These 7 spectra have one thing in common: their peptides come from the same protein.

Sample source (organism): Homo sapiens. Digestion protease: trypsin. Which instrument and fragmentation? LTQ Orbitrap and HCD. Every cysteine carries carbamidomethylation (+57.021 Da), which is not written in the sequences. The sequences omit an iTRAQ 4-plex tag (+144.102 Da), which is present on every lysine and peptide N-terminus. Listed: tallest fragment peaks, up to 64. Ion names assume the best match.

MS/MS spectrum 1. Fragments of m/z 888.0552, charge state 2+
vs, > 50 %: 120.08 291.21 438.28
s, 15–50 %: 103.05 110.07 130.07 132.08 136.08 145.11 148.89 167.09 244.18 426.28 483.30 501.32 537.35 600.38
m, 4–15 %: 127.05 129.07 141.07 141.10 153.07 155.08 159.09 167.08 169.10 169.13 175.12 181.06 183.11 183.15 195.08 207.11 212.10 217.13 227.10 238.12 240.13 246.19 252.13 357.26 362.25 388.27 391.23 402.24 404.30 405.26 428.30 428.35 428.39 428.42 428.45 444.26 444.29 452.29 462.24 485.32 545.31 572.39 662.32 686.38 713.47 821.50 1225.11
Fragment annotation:
| m/z | ion |
|---|---|
| 120.08 | Imm-F |
| 145.11 | whole tag |
| 244.18 | b1 |
| 291.21 | y1 |
| 357.26 | b2 |
| 426.28 | b3-18 |
| 438.28 | y2 |
| 444.29 | b3 |
| 483.30 | b4-18 |
| 501.32 | b4 |
| 537.35 | y3 |
| 572.39 | a5 |
| 600.38 | b5 |
| 713.47 | b6 |
| 821.50 | y6 |
First choice: VISGVLQLGNIVFK
P(correct): 0.99
Next best: none

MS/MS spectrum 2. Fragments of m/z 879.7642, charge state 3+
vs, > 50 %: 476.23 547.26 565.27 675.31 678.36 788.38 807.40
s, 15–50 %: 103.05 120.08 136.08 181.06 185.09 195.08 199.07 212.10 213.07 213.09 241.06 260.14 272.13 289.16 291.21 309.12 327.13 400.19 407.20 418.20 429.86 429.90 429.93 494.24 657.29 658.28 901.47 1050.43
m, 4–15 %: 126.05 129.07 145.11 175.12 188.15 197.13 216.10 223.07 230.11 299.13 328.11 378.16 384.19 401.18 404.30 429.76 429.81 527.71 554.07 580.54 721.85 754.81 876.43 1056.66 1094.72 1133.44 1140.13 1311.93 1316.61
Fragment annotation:
| m/z | ion |
|---|---|
| 120.08 | Imm-F |
| 145.11 | whole tag |
| 175.12 | y1 |
| 212.10 | internal-TQ-18 |
| 216.10 | internal-SQ |
| 230.11 | internal-TQ |
| 260.14 | b1 |
| 272.13 | y2-17 |
| 289.16 | y2 |
| 400.19 | y3-18 |
| 401.18 | y3-17 |
| 407.20 | b2 |
| 418.20 | y3 |
| 476.23 | b3-18 |
| 494.24 | b3 |
| 565.27 | b4 |
| 657.29 | y5-18 |
| 658.28 | y5-17 |
| 675.31 | y5 |
| 678.36 | b5 |
| 788.38 | y6 |
| 807.40 | b6 |
| 876.43 | b7-18 |
| 901.47 | y7 |
First choice: DFSALESQLQDTQELLQEENR
P(correct): 0.99
Next best: none

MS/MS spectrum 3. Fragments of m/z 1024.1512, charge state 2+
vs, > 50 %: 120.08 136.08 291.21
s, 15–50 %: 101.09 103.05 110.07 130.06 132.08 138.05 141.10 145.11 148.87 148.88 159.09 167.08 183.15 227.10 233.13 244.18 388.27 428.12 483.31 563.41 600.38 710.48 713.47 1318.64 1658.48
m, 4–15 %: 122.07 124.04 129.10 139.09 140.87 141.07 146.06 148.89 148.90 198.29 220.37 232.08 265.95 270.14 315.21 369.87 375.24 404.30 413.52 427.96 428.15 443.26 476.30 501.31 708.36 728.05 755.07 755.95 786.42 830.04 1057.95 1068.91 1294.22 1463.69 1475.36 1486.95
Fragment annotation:
| m/z | ion |
|---|---|
| 120.08 | Imm-F |
| 145.11 | whole tag |
| 244.18 | b1 |
| 291.21 | y1 |
| 483.31 | b4-18 |
| 501.31 | b4 |
| 563.41 | y2 |
| 600.38 | b5 |
| 710.48 | y3 |
| 713.47 | b6 |
First choice: VISGVLQLGNIVFKK
P(correct): 0.99
Next best: none

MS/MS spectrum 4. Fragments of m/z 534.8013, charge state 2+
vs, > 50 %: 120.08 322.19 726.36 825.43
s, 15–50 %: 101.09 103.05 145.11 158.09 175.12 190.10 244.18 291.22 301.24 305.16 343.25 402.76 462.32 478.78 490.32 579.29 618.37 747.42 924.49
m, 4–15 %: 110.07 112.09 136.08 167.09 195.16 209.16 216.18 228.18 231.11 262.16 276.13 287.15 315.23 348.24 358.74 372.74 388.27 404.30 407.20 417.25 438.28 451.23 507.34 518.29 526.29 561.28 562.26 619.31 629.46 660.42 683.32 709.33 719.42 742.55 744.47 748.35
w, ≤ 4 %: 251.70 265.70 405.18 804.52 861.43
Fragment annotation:
| m/z | ion |
|---|---|
| 112.09 | Imm-R-17 |
| 120.08 | Imm-F |
| 145.11 | whole tag |
| 158.09 | y1-17 |
| 175.12 | y1 |
| 216.18 | a1 |
| 244.18 | b1 |
| 276.13 | internal-FQ |
| 305.16 | y2-17 |
| 322.19 | y2 |
| 343.25 | b2 |
| 405.18 | internal-FQE |
| 451.23 | y3 |
| 462.32 | a3 |
| 490.32 | b3 |
| 526.29 | parent-17^2 |
| 561.28 | y4-18 |
| 562.26 | y4-17 |
| 579.29 | y4 |
| 618.37 | b4 |
| 709.33 | y5-17 |
| 719.42 | a5 |
| 726.36 | y5 |
| 747.42 | b5 |
| 825.43 | y6 |
First choice: VVFQEFR
P(correct): 0.99
Next best: none

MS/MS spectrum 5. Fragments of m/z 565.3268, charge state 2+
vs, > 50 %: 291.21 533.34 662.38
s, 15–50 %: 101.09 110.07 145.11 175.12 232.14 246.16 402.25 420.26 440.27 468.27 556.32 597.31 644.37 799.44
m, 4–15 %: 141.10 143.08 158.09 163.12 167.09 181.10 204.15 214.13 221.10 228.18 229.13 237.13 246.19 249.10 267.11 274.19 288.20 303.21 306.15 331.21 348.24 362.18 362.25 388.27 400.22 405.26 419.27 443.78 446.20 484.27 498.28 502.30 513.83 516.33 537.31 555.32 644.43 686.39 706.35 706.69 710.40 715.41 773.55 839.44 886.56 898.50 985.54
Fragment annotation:
| m/z | ion |
|---|---|
| 110.07 | Imm-H |
| 145.11 | whole tag |
| 204.15 | a1 |
| 232.14 | b1 |
| 237.13 | internal-VH |
| 249.10 | internal-HE-18 |
| 267.11 | internal-HE |
| 274.19 | y1-17 |
| 291.21 | y1 |
| 303.21 | a2 |
| 331.21 | b2 |
| 400.22 | y5^2 |
| 402.25 | y2-18 |
| 420.26 | y2 |
| 440.27 | a3 |
| 468.27 | b3 |
| 533.34 | y3 |
| 556.32 | parent-18^2 |
| 597.31 | b4 |
| 644.37 | y4-18 |
| 662.38 | y4 |
| 710.40 | b5 |
| 799.44 | y5 |
| 839.44 | b6 |
| 898.50 | y6 |
First choice: SVHELEK
P(correct): 0.99
Next best: none

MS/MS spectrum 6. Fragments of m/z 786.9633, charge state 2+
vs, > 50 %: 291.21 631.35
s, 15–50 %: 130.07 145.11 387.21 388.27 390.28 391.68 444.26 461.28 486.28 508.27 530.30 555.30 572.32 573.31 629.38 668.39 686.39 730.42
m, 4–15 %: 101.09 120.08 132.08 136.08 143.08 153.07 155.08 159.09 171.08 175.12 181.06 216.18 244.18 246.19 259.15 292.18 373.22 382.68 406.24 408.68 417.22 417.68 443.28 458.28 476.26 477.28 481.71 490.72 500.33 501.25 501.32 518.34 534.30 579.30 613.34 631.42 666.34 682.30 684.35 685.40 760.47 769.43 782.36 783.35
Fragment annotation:
| m/z | ion |
|---|---|
| 145.11 | whole tag |
| 216.18 | a1 |
| 244.18 | b1 |
| 291.21 | y1 |
| 373.22 | b2 |
| 390.28 | y2 |
| 444.26 | b3 |
| 500.33 | y3-18 |
| 518.34 | y3 |
| 572.32 | b4 |
| 631.42 | y4 |
| 685.40 | b5 |
| 760.47 | y5 |
First choice: VEAQLQELQVK
P(correct): 0.99
Next best: none

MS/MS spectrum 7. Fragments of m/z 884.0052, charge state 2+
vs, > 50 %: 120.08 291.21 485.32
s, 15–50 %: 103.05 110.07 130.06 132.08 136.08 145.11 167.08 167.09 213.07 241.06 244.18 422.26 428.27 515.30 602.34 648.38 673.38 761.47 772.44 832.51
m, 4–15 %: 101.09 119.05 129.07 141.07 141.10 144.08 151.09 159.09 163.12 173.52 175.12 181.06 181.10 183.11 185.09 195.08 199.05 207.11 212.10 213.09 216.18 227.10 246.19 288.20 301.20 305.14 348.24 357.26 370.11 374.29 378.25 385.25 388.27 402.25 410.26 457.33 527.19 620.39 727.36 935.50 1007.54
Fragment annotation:
| m/z | ion |
|---|---|
| 110.07 | Imm-H |
| 136.08 | Imm-Y |
| 145.11 | whole tag |
| 216.18 | a1 |
| 244.18 | b1 |
| 291.21 | y1 |
| 357.26 | b2 |
| 410.26 | y2-18 |
| 428.27 | y2 |
| 457.33 | a3 |
| 485.32 | b3 |
| 515.30 | y3 |
| 602.34 | y4 |
| 620.39 | a4 |
| 648.38 | b4 |
| 673.38 | y5 |
| 761.47 | b5 |
| 772.44 | y6 |
| 832.51 | b6 |
| 935.50 | y7 |
First choice: VIQYLAYVASSHK
P(correct): 0.99
Next best: none

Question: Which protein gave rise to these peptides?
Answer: Myosin-9 (MYH9, P35579).